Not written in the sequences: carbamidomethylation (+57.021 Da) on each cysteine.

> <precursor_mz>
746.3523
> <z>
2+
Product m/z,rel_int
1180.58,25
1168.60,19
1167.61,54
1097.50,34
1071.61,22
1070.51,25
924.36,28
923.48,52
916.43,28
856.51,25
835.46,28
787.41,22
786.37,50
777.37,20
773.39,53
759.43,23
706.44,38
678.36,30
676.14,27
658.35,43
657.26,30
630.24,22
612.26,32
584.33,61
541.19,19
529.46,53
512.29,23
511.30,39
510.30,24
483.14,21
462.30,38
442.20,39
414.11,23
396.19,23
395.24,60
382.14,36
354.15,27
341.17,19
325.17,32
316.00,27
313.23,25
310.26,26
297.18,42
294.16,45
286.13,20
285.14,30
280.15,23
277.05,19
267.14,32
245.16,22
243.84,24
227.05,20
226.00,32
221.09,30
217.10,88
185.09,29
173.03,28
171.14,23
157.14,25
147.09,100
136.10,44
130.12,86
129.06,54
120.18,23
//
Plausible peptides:
1. [Ammonia-loss]-QNVPFHEFDTFK (confidence 99%)
Mods: ammonia loss on the N-terminus | Precursor mass error: +4.7 ppm | Share of listed intensity explained: 44% | Observed mass: 1490.690 Da
What each peak is: 120.18 [Imm-F]; 129.06 [y1-H2O]; 147.09 [y1]; 226.00 [b2]; 294.16 [y2]; 297.18 [a3]; 325.17 [b3]; 395.24 [y3]; 396.19 [y3 iso1]; 462.30 [y7 2+]; 510.30 [y4]; 541.19 [a5]; 584.33 [y9 2+]; 657.26 [y5]; 706.44 [b6]; 786.37 [y6]; 787.41 [y6 iso1]; 835.46 [b7]; 923.48 [y7]; 924.36 [y7 iso1]; 1070.51 [y8]; 1097.50 [b9]; 1167.61 [y9]; 1168.60 [y9 iso1]; 1180.58 [b10-H2O]

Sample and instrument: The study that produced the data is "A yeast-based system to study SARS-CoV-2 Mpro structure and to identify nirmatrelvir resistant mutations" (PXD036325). Species in the dataset: Saccharomyces cerevisiae and Caenorhabditis elegans. The study builds a yeast system in which growth reports SARS-CoV-2 main protease (Mpro) activity and uses it to find nirmatrelvir-resistant Mpro mutants. The proteomics part compares whole-cell proteomes of yeast expressing active Mpro against yeast expressing the catalytically inactive C145A mutant, with three independent cultures each. The sample: strain: BY4741 pdr5 deletion; material: whole-cell lysate; medium: SC-Ura with 2% galactose; time: 6 h galactose induction. The mass spectrometer used for acquisition was Orbitrap Fusion Lumos. Fragment tolerance: 0.5 m/z.